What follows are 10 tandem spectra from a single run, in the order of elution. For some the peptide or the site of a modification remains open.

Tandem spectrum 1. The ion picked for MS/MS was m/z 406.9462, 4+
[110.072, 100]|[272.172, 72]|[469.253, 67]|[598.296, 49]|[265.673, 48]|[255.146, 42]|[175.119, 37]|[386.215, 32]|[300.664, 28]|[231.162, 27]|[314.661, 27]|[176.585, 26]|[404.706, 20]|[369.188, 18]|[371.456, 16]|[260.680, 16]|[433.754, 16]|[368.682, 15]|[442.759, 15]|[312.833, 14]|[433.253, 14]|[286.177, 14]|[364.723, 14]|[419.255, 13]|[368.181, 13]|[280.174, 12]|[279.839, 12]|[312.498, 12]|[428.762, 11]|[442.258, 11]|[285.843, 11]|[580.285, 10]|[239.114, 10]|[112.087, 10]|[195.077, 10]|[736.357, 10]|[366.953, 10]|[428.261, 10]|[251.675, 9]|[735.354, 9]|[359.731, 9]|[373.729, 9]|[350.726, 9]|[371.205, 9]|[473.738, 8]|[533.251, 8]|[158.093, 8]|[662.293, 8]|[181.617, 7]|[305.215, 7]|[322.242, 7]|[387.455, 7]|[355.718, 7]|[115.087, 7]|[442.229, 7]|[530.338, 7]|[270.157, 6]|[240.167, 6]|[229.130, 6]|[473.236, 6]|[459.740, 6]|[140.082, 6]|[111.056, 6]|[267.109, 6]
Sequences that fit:
  [TMTpro]-RS[Phospho]PTHEM[Oxidation]NPR (0.99)
Annotated peaks: H immonium (110.072) | R-NH3 immonium (112.087) | y1-NH3 (158.093) | y1 (175.119) | b1^2 (231.162) | TH internal (239.114) | y2-NH3 (255.146) | b2-H3PO4^2 (265.673) | HE internal (267.109) | y2 (272.172) | tag ion (305.215) | b2^2 (314.661) | b4-H3PO4^2 (364.723) | y3-NH3 (369.188) | y3 (386.215) | b4-H2O^2 (404.706) | b5-H3PO4^2 (433.253) | y4-CH4SO (469.253) | b5-H2O^2 (473.236) | b2-H3PO4 (530.338) | y4 (533.251) | y5-CH4SO (598.296) | y5 (662.293) | y6-CH4SO (735.354)

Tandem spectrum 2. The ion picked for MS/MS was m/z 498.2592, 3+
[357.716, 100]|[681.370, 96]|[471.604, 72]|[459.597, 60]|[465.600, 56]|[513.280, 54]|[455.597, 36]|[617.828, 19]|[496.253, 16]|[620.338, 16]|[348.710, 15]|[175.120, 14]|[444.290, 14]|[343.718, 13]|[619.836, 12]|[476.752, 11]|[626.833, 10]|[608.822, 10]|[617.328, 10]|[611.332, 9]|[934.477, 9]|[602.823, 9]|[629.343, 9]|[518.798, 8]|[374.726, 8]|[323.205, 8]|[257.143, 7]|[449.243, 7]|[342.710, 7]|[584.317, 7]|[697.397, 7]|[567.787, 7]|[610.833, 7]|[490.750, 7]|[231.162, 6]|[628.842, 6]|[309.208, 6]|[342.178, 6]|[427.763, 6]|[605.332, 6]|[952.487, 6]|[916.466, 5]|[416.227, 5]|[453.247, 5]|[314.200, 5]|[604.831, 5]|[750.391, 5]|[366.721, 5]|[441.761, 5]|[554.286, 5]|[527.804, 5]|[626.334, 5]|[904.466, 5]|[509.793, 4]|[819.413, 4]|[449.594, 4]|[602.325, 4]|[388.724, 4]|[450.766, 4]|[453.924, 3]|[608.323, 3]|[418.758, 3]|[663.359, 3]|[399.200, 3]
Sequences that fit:
  [TMTpro]-RPSS[Phospho]PAPGPSR (0.95)
  [TMTpro]-RPS[Phospho]SPAPGPSR (0.05)
Annotated peaks under the best match: y1 (175.120) | b1^2 (231.162) | y5^2 (257.143) | b3-H2O^2 (314.200) | b3^2 (323.205) | y3-NH3 (342.178) | b4-H3PO4^2 (357.716) | y4-NH3 (399.200) | y4 (416.227) | b6-H3PO4^2 (441.761) | p-H3PO4^3 (465.600) | b6^2 (490.750) | y5-NH3 (496.253) | y5 (513.280) | b8-H3PO4^2 (518.798) | b8^2 (567.787) | y6 (584.317) | y7-H2O (663.359) | y7 (681.370) | y8-H3PO4 (750.391) | y10-H3PO4 (934.477)

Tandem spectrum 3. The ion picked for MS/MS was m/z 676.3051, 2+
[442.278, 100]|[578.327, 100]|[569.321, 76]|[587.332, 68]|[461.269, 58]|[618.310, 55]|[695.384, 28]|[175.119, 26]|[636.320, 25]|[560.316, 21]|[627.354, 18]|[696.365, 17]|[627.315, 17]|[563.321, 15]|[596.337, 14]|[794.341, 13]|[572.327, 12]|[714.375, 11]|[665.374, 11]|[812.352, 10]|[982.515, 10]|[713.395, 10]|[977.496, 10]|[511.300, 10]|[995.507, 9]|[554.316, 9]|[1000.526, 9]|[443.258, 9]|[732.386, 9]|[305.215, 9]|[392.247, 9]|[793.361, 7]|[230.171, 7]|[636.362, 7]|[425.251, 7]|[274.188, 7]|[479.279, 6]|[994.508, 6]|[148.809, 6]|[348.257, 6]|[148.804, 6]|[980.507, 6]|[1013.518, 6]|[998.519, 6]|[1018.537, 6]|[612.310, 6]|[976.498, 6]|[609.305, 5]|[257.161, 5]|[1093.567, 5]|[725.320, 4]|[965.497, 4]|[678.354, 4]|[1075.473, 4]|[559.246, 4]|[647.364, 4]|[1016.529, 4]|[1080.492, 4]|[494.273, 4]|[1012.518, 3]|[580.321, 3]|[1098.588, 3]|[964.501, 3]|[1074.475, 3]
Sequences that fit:
  [TMTpro]-SS[Phospho]PSS[Phospho]PAVR (0.90)
  [TMTpro]-SS[Phospho]PS[Phospho]SPAVR (0.05)
Annotated peaks under the best match: y1 (175.119) | y2-NH3 (257.161) | y2 (274.188) | tag ion (305.215) | b1 (392.247) | y4-NH3 (425.251) | y4 (442.278) | b2-H3PO4 (461.269) | y5-H3PO4 (511.300) | b2 (559.246) | p-H3PO4^2 (627.315) | y7-H3PO4 (695.384) | b4-H2O (725.320) | y7 (793.361) | b5-H3PO4 (812.352)

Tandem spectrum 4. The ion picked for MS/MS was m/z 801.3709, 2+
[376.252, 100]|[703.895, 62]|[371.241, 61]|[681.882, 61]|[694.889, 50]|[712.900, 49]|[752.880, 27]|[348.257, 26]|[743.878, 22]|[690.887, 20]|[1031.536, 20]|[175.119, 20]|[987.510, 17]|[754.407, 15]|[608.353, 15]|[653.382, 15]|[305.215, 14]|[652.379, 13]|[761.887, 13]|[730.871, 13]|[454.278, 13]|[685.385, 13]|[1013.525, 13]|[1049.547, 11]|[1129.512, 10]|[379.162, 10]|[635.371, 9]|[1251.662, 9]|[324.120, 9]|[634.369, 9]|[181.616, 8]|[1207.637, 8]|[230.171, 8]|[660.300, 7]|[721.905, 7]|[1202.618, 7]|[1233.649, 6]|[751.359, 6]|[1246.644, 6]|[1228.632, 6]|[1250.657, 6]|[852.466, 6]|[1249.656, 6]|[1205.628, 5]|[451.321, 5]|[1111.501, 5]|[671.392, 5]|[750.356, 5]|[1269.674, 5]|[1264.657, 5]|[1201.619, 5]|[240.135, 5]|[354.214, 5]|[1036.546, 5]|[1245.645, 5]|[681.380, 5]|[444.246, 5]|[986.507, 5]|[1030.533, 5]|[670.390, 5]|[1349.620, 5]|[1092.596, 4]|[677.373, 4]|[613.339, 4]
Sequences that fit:
  [TMTpro]-APPDS[Phospho]PTT[Phospho]PVR (0.98)
Annotated peaks: y1 (175.119) | tag ion (305.215) | a1 (348.257) | y3-NH3 (354.214) | y3 (371.241) | b1 (376.252) | y4-H3PO4 (454.278) | y6-H3PO4 (652.379) | b4 (685.385) | y6 (750.356) | b5-H3PO4 (754.407)

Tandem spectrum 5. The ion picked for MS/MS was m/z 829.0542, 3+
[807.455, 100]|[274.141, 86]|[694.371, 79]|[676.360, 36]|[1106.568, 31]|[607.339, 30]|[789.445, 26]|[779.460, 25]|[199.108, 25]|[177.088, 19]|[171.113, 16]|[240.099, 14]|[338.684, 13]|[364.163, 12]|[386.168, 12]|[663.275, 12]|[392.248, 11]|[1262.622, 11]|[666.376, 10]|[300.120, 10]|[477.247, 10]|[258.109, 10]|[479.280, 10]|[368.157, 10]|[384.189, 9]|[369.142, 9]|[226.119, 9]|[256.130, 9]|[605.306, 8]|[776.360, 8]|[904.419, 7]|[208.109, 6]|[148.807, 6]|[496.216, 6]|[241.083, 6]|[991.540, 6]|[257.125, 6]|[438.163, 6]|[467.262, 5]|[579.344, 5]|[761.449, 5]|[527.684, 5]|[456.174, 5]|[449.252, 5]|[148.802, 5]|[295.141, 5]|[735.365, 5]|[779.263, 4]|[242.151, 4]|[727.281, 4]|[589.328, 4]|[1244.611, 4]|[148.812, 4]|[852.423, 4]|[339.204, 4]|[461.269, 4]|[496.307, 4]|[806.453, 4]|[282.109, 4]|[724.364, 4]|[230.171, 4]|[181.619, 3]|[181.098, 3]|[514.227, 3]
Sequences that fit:
  [TMTpro]-SSQSLPSDSS[Phospho]PQLQQEQPTG (0.80)
  [TMTpro]-SSQSLPSDS[Phospho]SPQLQQEQPTG (0.15)
Annotated peaks under the best match: PT-CO internal (171.113) | y2 (177.088) | PT-H2O internal (181.098) | PT internal (199.108) | PQ internal (226.119) | QE-H2O internal (240.099) | QL internal (242.151) | y3-H2O (256.130) | QQ internal (257.125) | QE internal (258.109) | y3 (274.141) | PSD-H2O internal (282.109) | PSD internal (300.120) | PQL internal (339.204) | QQE-H2O internal (368.157) | y4-H2O (384.189) | QQE internal (386.168) | b1 (392.248) | b2-H2O (461.269) | PQLQ internal (467.262) | b2 (479.280) | QQEQ internal (514.227) | a3 (579.344) | b3-H2O (589.328) | b3 (607.339) | a4 (666.376) | b4-H2O (676.360) | b4 (694.371) | PQLQQE internal (724.364) | a5 (779.460) | b5-H2O (789.445) | b5 (807.455) | b7 (991.540) | b8 (1106.568) | b10-H3PO4 (1262.622)

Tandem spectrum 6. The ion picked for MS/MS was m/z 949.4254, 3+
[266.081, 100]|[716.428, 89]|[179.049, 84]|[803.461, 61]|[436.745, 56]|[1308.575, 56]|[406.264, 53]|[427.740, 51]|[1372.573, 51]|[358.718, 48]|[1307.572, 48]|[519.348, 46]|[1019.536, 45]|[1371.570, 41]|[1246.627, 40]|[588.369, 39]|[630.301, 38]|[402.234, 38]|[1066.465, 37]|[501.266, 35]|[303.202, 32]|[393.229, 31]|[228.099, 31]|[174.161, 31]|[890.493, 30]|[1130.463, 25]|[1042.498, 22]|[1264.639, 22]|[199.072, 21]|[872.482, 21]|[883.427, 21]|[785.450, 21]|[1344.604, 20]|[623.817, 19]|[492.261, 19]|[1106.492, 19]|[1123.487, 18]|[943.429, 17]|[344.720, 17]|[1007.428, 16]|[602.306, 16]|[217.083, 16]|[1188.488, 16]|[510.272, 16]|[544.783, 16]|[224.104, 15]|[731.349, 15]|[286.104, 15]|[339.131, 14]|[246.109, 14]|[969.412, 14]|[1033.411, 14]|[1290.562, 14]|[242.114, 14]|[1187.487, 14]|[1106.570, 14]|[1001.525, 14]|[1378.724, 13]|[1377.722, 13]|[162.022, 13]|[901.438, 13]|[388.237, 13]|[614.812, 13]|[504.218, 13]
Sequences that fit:
  [TMTpro]-TLS[Phospho]QSSESGTLPSGPPGHTM[Oxidation]EVSC[Carbamidomethyl] (0.98)
Annotated peaks: y1 (179.049) | SE-H2O internal (199.072) | SE internal (217.083) | PSG-H2O internal (224.104) | SGT-H2O internal (228.099) | PSG internal (242.114) | SGT internal (246.109) | y2 (266.081) | b1 (406.264) | b2 (519.348) | b3-H3PO4 (588.369) | b4-H3PO4 (716.428) | b5-H3PO4 (803.461) | b5-H2O (883.427) | b6-H3PO4 (890.493) | b5 (901.438) | p-H2O^3 (943.429) | y9-CH4SO (969.412) | b7-H3PO4 (1019.536) | y9 (1033.411) | y10-CH4SO (1066.465) | b8-H3PO4 (1106.570) | y11-CH4SO (1123.487) | y10 (1130.463) | y11 (1187.487) | y11 isotope (1188.488) | b10-H3PO4 (1264.639) | y13-CH4SO (1307.572) | y13-CH4SO isotope (1308.575) | b10-H2O (1344.604) | y13 (1371.570) | y13 isotope (1372.573) | b11-H3PO4 (1377.722) | b11-H3PO4 isotope (1378.724)

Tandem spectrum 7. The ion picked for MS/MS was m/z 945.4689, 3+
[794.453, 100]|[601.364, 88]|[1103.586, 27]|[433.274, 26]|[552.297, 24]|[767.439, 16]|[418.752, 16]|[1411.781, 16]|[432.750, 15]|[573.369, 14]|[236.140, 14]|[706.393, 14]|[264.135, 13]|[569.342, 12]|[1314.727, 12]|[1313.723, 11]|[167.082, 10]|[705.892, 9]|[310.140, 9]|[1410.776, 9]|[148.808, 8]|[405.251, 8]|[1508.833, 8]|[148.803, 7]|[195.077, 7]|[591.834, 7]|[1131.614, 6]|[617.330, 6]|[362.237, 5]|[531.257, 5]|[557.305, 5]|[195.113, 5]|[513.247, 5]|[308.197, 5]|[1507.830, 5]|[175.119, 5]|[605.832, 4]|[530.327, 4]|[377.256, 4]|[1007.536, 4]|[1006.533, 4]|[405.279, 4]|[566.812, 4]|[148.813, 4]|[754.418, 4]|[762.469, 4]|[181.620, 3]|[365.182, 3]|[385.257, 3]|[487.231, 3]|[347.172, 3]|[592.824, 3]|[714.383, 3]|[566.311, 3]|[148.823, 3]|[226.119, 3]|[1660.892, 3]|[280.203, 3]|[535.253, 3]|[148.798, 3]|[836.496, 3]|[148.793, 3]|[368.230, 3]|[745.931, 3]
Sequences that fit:
  [TMTpro]-GAPAPS[Phospho]PPTS[Phospho]PPPLPPDPQPSPLR (0.90)
  [TMTpro]-GAPAPS[Phospho]PPT[Phospho]SPPPLPPDPQPSPLR (0.05)
Annotated peaks under the best match: y1 (175.119) | PP internal (195.113) | PQ internal (226.119) | PPL internal (308.197) | PPD internal (310.140) | b1 (362.237) | y3-NH3 (368.230) | y3 (385.257) | PPPL internal (405.251) | a2 (405.279) | b2 (433.274) | b3 (530.327) | PPDPQ internal (535.253) | y10^2 (552.297) | y5 (569.342) | a4 (573.369) | b4 (601.364) | PPLPPD internal (617.330) | y13^2 (705.892) | y13^2 isotope (706.393) | y14^2 (754.418) | b6-H3PO4 (767.439) | y7 (794.453) | y9 (1006.533) | y9 isotope (1007.536) | y10 (1103.586) | y12 (1313.723) | y12 isotope (1314.727) | y13 (1410.776) | y14 (1507.830) | y14 isotope (1508.833)

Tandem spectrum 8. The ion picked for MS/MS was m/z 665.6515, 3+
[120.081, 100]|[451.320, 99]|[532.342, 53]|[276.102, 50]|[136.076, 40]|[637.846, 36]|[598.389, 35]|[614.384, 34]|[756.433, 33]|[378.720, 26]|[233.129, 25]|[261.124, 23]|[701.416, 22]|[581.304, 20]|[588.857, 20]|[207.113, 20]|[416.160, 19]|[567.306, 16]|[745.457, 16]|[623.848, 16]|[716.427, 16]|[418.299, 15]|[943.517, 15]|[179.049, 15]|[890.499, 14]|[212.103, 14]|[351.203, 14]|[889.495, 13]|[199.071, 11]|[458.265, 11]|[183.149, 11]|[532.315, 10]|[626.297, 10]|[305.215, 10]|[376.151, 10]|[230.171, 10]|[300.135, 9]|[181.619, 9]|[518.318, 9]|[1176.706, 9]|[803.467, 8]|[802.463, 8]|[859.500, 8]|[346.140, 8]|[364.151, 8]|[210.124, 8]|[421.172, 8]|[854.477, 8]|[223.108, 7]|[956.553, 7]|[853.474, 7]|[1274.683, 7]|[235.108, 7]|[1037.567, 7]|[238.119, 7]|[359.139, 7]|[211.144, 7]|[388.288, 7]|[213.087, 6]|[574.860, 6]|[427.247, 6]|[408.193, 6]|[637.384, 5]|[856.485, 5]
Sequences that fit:
  [Acetyl]-SSFGYDPYFSTSYK[TMTpro] (0.99)
Annotated peaks: F immonium (120.081) | Y immonium (136.076) | b2-H2O (199.071) | tag ion (305.215) | b3-H2O (346.140) | b3 (364.151) | YDP internal (376.151) | PYF internal (408.193) | b4 (421.172) | y1 (451.320) | y2 (614.384) | y3 (701.416) | y4 (802.463) | y4 isotope (803.467) | y5 (889.495) | y5 isotope (890.499)

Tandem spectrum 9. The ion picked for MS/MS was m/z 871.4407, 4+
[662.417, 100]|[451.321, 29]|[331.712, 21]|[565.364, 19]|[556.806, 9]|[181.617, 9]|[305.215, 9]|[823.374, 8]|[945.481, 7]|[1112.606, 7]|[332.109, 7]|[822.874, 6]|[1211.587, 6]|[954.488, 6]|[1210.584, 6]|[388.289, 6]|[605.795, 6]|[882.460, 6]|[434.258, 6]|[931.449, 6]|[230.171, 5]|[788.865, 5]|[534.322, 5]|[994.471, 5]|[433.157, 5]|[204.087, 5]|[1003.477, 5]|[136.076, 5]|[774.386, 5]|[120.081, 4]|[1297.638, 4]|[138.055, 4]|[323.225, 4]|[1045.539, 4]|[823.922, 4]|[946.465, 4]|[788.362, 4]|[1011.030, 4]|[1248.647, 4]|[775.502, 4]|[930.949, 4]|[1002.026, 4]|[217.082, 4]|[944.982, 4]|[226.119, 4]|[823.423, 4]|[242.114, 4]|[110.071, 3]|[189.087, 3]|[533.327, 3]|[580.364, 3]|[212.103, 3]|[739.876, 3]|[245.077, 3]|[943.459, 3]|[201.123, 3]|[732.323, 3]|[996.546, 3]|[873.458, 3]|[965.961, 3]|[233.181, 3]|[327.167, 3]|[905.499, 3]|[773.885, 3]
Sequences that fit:
  [TMTpro]-EVS[Phospho]SRPST[Phospho]PGLSVVSGISATSEDIPNK[TMTpro] (0.30)
  [TMTpro]-EVS[Phospho]SRPS[Phospho]TPGLSVVSGISATSEDIPNK[TMTpro] (0.20)
  [TMTpro]-EVSS[Phospho]RPST[Phospho]PGLSVVSGISATSEDIPNK[TMTpro] (0.20)
  [TMTpro]-EVSS[Phospho]RPS[Phospho]TPGLSVVSGISATSEDIPNK[TMTpro] (0.15)
  other (0.15)
Annotated peaks under the best match: TS internal (189.087) | LS internal (201.123) | PN internal (212.103) | SE internal (217.082) | ED internal (245.077) | tag ion (305.215) | y3^2 (331.712) | SED internal (332.109) | TSED internal (433.157) | b1 (434.258) | y1 (451.321) | b2 (533.327) | y2 (565.364) | b8-H3PO4^2 (605.795) | y3 (662.417) | y4 (775.502) | b11^2 (788.362) | b11^2 isotope (788.865) | b12-H2O^2 (822.874) | b12-H2O^2 isotope (823.374) | b14^2 (930.949) | b14^2 isotope (931.449) | b5 (943.459) | b8-H3PO4 (1210.584) | b8-H3PO4 isotope (1211.587)

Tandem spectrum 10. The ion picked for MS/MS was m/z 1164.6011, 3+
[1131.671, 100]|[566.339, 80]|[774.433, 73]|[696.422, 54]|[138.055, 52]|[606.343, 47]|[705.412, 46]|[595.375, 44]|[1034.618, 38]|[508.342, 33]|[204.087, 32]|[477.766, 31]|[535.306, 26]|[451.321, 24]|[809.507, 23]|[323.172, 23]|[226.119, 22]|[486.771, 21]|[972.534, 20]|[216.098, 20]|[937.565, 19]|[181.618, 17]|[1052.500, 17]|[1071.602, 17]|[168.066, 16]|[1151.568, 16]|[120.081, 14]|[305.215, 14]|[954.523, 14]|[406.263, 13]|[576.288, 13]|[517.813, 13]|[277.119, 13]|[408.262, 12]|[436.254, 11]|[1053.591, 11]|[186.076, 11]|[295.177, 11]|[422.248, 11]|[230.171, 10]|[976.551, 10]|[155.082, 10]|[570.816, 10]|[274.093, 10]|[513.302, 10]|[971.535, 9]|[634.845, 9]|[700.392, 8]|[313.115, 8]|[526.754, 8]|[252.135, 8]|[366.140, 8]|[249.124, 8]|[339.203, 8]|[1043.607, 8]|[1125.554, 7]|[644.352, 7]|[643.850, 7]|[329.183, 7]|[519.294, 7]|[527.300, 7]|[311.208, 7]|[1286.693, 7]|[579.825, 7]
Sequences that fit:
  [TMTpro]-TEAVS[Phospho]PTVSQLSAVFENSEPPGALTSGK[TMTpro] (0.99)
Annotated peaks: F immonium (120.081) | PG internal (155.082) | SQ internal (216.098) | PGA internal (226.119) | FE-CO internal (249.124) | PPG internal (252.135) | FE internal (277.119) | tag ion (305.215) | PPGA internal (323.172) | SQL internal (329.183) | PGAL internal (339.203) | b1 (406.263) | PPGAL internal (436.254) | y1 (451.321) | y2 (508.342) | y8^2 (517.813) | b2 (535.306) | y9^2 (566.339) | y3 (595.375) | b3 (606.343) | y4 (696.422) | b4 (705.412) | b5-H3PO4 (774.433) | y5 (809.507) | y7 (937.565) | b7-H3PO4 (972.534) | y8 (1034.618) | b7-H2O (1052.500) | b8-H3PO4 (1071.602) | y9 (1131.671) | b8-H2O (1151.568) | b10-H3PO4 (1286.693)

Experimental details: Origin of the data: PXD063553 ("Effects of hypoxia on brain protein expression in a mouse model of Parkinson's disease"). Organism of origin: Mus musculus. The study tests whether chronic continuous hypoxia (11% oxygen) prevents neurodegeneration in a mouse Parkinson's disease model made by intrastriatal injection of alpha-synuclein preformed fibrils, with alpha-synuclein monomer as the control. Substantia nigra proteomes and phosphoproteomes from four groups (monomer or fibril injection, each under normoxia or hypoxia) were quantified by TMTpro multiplexing. Experimental condition: strain: C57BL/6J; material: substantia nigra; extract: phosphopeptide enrichment (Fe-NTA); method: TMTpro multiplex, Orbitrap LC-MS/MS; mixed conditions: alpha-synuclein monomer or preformed fibril injection, normoxia (21% oxygen) or hypoxia (11% oxygen). The peptides result from digestion with trypsin. Fragmentation: HCD.